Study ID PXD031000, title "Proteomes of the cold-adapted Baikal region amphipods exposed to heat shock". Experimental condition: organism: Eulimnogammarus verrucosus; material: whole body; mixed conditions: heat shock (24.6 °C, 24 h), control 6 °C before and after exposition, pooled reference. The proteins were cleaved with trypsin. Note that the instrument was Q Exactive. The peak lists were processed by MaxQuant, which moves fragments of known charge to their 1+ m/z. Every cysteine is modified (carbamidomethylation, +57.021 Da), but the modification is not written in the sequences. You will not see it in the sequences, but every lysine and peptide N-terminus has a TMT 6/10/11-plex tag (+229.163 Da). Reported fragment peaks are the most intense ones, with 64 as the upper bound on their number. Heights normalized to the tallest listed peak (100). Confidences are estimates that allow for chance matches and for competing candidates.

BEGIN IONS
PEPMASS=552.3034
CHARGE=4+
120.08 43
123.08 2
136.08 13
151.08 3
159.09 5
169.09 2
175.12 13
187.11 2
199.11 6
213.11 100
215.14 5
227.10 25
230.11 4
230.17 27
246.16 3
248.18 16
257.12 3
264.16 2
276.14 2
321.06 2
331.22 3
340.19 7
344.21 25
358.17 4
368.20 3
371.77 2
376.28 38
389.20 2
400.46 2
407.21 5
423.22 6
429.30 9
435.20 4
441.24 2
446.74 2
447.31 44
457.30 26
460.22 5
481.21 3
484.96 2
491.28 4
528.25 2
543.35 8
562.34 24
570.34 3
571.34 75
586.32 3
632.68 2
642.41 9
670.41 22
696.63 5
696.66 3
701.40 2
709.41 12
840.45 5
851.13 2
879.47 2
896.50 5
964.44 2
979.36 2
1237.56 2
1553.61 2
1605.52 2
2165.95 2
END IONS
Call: NLNVPELTQQMFDAK (confidence 99%)
Modified residues: only the fixed ones | Chemical formula: C92[13C]8H162N22[15N]2O29S | Theoretical neutral mass: 2205.1869 Da | Share of listed intensity explained: 63% | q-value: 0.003 | Order not shown by the fragments: P5-E6, L7-Q10
What each peak is: Imm-F 120.08; int(PE-CO) 199.11; int(LT) 215.14; int(PE) 227.10; int(TQ) 230.11; cleaved tag 230.17; int(QQ) 257.12; int(PEL) 340.19; b1 344.21; int(TQQ) 358.17; y1 376.28; a2 429.30; int(PELT) 441.24; y2 447.31; b2 457.30; a3 543.35; y3 562.34; b3 571.34; a4 642.41; b4 670.41; y4 709.41; y5 840.45; b6-NH3 879.47; b6 896.50